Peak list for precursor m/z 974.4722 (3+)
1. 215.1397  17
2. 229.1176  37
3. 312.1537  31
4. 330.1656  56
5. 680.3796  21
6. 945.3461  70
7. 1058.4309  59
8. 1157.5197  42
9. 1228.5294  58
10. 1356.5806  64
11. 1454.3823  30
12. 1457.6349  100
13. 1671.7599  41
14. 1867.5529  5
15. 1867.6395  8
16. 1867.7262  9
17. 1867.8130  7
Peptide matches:
- LDTLSDLYETVTITQAVIFC[Glutathione]NTR (long shot)
Precursor neutral mass: 2920.395 Da
Fragment ions: 1457.6349 [y_10], 945.3461 [y_5], 1356.5806 [y_9], 1058.4309 [y_6], 1228.5294 [y_8], 330.1656 [b_3], 1157.5197 [y_7], 1671.7599 [y_12], 229.1176 [b_2], 312.1537 [b_3-H2O]

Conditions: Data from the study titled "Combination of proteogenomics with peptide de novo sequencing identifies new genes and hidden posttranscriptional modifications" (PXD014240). Origin (species): Sordaria macrospora. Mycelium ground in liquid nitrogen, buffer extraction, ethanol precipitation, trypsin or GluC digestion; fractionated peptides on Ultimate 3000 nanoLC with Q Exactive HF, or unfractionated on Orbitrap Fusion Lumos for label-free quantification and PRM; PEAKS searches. The digesting enzyme was trypsin.